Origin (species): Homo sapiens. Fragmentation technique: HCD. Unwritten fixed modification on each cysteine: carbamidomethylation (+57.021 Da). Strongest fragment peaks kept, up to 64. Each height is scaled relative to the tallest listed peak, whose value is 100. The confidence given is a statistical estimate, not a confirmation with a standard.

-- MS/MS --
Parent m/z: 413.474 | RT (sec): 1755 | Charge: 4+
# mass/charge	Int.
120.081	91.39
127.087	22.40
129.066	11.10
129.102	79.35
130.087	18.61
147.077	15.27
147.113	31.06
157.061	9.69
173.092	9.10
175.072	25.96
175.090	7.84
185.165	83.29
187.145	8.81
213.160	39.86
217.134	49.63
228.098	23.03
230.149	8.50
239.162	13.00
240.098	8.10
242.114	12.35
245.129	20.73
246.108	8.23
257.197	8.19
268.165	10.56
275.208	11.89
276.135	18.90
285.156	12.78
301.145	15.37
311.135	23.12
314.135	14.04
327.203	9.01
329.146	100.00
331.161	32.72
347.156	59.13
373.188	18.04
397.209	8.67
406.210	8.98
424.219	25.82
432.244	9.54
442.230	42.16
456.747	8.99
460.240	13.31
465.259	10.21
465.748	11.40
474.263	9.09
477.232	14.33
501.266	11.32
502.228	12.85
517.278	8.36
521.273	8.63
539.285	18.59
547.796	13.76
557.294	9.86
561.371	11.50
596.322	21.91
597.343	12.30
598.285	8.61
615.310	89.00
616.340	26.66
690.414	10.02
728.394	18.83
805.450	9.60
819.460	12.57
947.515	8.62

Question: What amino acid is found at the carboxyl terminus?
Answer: Residue: lysine (K).

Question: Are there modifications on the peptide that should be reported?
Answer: The answer is no.

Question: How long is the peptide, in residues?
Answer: It contains 15 residues.

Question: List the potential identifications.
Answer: SSATIPFQEEGTKKK (99%)

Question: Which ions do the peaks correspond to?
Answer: 147.113: y1, 275.208: y2, 561.371: y5, 690.414: y6, 819.460: y7, 947.515: y8, 474.263: y8++, 547.796: y9++, 596.322: y10++, 175.072: b2, 246.108: b3, 347.156: b4, 460.240: b5, 557.294: b6, 129.102: y1-H2O, 130.087: y1-NH3, 257.197: y2-H2O, 465.259: y8-H2O++, 465.748: y8-NH3++, 157.061: b2-H2O, 228.098: b3-H2O, 329.146: b4-H2O, 442.230: b5-H2O, 539.285: b6-H2O, 147.077: a2, 432.244: a5, 173.092: int AT, 217.134: int PF-CO, 230.149: int TK, 245.129: int PF, 276.135: int FQ, 373.188: int PFQ, 502.228: int PFQE, 120.081: imm(F)

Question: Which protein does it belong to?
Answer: Connector enhancer of kinase suppressor of ras 3 (CNKSR3, Q6P9H4), residues 513 to 527.